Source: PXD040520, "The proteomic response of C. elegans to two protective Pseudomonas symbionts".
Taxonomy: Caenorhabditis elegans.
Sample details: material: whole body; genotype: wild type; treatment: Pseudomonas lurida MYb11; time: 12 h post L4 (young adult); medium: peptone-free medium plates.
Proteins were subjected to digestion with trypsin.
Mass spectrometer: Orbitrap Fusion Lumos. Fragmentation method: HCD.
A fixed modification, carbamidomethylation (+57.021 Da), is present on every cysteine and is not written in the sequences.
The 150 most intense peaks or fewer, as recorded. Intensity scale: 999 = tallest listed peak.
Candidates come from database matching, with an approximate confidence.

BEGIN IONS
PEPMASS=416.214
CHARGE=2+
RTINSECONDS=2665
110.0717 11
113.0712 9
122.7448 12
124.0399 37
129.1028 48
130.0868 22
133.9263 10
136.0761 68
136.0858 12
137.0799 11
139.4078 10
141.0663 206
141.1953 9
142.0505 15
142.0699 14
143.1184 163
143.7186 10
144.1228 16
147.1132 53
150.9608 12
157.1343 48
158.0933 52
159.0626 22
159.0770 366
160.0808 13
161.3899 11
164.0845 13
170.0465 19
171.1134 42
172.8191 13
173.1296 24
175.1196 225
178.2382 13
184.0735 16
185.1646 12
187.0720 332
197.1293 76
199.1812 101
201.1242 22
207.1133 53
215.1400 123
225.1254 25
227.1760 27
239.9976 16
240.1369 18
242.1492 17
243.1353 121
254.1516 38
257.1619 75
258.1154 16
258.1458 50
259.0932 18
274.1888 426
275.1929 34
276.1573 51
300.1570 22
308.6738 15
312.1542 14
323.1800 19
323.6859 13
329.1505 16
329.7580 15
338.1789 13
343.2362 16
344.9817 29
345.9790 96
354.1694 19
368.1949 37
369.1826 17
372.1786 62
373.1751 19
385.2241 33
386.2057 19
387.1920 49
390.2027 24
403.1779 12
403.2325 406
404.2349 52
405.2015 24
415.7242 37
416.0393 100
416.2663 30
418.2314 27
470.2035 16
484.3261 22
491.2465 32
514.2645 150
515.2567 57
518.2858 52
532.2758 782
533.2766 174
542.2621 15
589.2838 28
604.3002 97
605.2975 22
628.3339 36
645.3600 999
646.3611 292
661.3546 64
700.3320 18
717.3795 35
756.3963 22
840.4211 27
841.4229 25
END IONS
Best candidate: GELEEVR
How sure: 50%
Not ruled out: GEIEEVR - 50%
Observed mass: 830.413 Da
Peak assignments, assuming the first:
175.12,y1
274.19,y2
403.23,y3
532.28,y4
645.36,y5
323.18,y5(2+)
187.07,b2
300.16,b3
158.09,y1-NH3
257.16,y2-NH3
385.22,y3-H2O
386.21,y3-NH3
514.26,y4-H2O
628.33,y5-NH3
756.40,y6-H2O
159.08,a2
215.14,int EL-CO
225.13,int EL-H2O
243.14,int EL
259.09,int EE
354.17,int ELE-H2O
372.18,int ELE
160.08,a2+i
275.19,y2+i
404.23,y3+i
533.28,y4+i
646.36,y5+i